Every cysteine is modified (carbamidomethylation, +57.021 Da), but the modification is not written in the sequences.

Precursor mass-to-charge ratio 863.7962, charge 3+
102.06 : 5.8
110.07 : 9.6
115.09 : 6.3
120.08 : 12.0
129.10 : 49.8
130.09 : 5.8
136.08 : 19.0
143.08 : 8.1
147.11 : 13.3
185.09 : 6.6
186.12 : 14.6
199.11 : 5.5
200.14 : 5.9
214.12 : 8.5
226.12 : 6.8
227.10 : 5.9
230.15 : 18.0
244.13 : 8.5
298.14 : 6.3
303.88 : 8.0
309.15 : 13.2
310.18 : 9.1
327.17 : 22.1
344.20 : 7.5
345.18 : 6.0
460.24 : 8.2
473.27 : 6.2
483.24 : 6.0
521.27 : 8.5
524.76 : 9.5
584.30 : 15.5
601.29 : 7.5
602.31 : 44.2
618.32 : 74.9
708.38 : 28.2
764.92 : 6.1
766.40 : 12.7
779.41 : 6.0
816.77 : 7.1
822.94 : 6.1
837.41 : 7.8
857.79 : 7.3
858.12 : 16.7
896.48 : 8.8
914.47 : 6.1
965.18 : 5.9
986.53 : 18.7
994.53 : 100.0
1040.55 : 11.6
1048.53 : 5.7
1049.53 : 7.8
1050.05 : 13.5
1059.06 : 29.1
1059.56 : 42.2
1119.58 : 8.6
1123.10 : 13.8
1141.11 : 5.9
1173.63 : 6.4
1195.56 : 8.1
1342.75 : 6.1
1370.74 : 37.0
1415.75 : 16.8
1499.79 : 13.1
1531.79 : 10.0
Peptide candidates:
1) AATTKEPVFIPRPGITYEPPNYK - 99%
Error: +1.1 ppm
Protein's organism: Homo sapiens
Measured neutral mass: 2588.367 Da
Marked peaks:
102.06 : 5.8 imm(E)
110.07 : 9.6 none
115.09 : 6.3 a2
120.08 : 12.0 imm(F)
129.10 : 49.8 y1-H2O
130.09 : 5.8 y1-NH3
136.08 : 19.0 imm(Y)
143.08 : 8.1 b2
147.11 : 13.3 y1
185.09 : 6.6 none
186.12 : 14.6 none
199.11 : 5.5 internal-EP-CO
200.14 : 5.9 none
214.12 : 8.5 none
226.12 : 6.8 b3-H2O
227.10 : 5.9 internal-EP
230.15 : 18.0 internal-TK
244.13 : 8.5 b3
298.14 : 6.3 none
303.88 : 8.0 none
309.15 : 13.2 internal-PPN
310.18 : 9.1 y2
327.17 : 22.1 b4-H2O
344.20 : 7.5 internal-PVF
345.18 : 6.0 b4
460.24 : 8.2 internal-TTKE
473.27 : 6.2 b5
483.24 : 6.0 none
521.27 : 8.5 y4
524.76 : 9.5 none
584.30 : 15.5 b6-H2O
601.29 : 7.5 y5-NH3
602.31 : 44.2 b6
618.32 : 74.9 y5
708.38 : 28.2 none
764.92 : 6.1 none
766.40 : 12.7 y13^2+
779.41 : 6.0 none
816.77 : 7.1 none
822.94 : 6.1 y14^2+
837.41 : 7.8 none
857.79 : 7.3 precursor-H2O^3+
858.12 : 16.7 precursor-NH3^3+
896.48 : 8.8 y15^2+
914.47 : 6.1 none
965.18 : 5.9 none
986.53 : 18.7 b18^2+
994.53 : 100.0 y17^2+
1040.55 : 11.6 none
1048.53 : 5.7 none
1049.53 : 7.8 none
1050.05 : 13.5 y18-H2O^2+
1059.06 : 29.1 y18^2+
1059.56 : 42.2 y18^2+ isotope
1119.58 : 8.6 none
1123.10 : 13.8 y19^2+
1141.11 : 5.9 none
1173.63 : 6.4 y20^2+
1195.56 : 8.1 none
1342.75 : 6.1 none
1370.74 : 37.0 none
1415.75 : 16.8 none
1499.79 : 13.1 none
1531.79 : 10.0 y13

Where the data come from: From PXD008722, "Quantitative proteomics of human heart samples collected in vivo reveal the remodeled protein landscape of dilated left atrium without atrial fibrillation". The material is from Homo sapiens. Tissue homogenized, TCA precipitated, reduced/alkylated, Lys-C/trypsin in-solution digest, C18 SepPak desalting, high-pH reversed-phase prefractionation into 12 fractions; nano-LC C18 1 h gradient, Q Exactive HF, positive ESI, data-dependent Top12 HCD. The sample: material: right atrium biopsy; clinical group: mitral valve regurgitation; fraction: 5. Enzyme: trypsin. Fragmented using HCD.